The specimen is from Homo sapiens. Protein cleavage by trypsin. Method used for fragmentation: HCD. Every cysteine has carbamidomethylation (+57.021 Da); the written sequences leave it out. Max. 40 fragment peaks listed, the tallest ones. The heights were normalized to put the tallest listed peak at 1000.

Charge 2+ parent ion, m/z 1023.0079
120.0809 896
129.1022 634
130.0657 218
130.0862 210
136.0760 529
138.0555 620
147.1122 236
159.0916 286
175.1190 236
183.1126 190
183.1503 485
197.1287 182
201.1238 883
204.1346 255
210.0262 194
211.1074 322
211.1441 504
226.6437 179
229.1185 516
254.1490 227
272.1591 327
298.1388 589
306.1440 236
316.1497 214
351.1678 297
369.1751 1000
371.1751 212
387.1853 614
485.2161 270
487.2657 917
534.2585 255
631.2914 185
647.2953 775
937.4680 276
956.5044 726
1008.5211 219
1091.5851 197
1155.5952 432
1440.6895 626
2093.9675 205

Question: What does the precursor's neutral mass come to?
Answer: 2044.001 Da, obtained as 2 × (m/z − 1.00728).

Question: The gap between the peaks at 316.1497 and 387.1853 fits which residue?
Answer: Subtraction gives 71.0356, which matches the residue mass of alanine (A) (71.0371).

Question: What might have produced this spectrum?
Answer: [+42.0106]-SVSAFAPICNPVLCPWGK (confident)

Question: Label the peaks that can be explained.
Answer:
- y1, 147.11
- y2, 204.13
- y4, 487.27
- y5, 647.30
- y8, 956.50
- y12, 1440.69
- b2, 229.12
- b3, 316.15
- b4, 387.19
- b5, 534.26
- y1-H2O, 129.10
- y1-NH3, 130.09
- b2-H2O, 211.11
- b3-H2O, 298.14
- b4-H2O, 369.18
- a2, 201.12
- internal-PI-CO, 183.15
- internal-PV, 197.13
- internal-PI, 211.14
- internal-SAF, 306.14
- internal-PIC, 371.18
- internal-PICN, 485.22
- imm(F), 120.08
- imm(W), 159.09

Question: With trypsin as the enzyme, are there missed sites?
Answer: It has none.